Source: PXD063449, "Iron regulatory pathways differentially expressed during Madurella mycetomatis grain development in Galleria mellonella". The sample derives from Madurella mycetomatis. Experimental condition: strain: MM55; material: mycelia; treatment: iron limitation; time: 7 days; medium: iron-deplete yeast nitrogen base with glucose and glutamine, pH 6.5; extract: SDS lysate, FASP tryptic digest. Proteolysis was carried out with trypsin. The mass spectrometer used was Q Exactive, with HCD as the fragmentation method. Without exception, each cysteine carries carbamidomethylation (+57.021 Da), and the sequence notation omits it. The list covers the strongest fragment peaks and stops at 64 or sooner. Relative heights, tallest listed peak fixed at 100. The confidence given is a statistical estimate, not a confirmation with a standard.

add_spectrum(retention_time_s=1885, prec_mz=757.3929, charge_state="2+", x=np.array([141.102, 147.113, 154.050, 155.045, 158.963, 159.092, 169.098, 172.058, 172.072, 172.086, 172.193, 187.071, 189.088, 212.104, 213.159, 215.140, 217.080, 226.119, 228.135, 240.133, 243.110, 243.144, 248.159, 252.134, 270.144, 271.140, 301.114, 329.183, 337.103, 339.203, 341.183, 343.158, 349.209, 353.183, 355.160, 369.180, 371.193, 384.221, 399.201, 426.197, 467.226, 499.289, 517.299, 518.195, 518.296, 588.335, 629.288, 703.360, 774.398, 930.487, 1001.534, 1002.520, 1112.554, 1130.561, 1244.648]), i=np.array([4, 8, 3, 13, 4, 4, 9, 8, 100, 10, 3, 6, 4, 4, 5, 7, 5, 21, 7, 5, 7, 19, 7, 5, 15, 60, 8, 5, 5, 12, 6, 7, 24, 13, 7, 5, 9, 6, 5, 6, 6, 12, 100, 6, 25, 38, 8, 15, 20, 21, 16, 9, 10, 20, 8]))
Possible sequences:
1. GNVIEAGVADAPATTK, probability 0.99
Modifications: none | Monoisotopic mass: 1512.7784 Da | Mass error: -4.7 ppm | Share of listed intensity explained: 74% | Bonds covered: 12 of 15 | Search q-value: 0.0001 | Protein match: Stomatin-like protein 2, mitochondrial (MMYC01_202508, A0A175WDE0) | Location: 392-407 | Observed mass: 1512.771 Da | Residues the ladder does not order: G1-N2, G7-V8, P12-A13
Annotated peaks: y5 at 517.299 | b2 at 172.072 | b3 at 271.140 | y6 at 588.335 | y3 at 349.209 | y10 at 930.487 | y12 at 1130.561 | y8 at 774.398 | a3 at 243.144 | y11 at 1001.534 | y7 at 703.360 | internal-PAT at 270.144 | b2-NH3 at 155.045 | y5-H2O at 499.289 | y12-H2O at 1112.554 | internal-IEAG at 371.193 | internal-AP at 169.098 | y1 at 147.113 | internal-AGV at 228.135 | y2 at 248.159 | internal-GVAD at 343.158 | internal-ADAP at 355.160 | b4 at 384.221 | internal-AD at 187.071 | internal-APAT at 341.183 | internal-PAT-H2O at 252.134 | internal-APA at 240.133 | internal-VI at 213.159 | internal-AP-CO at 141.102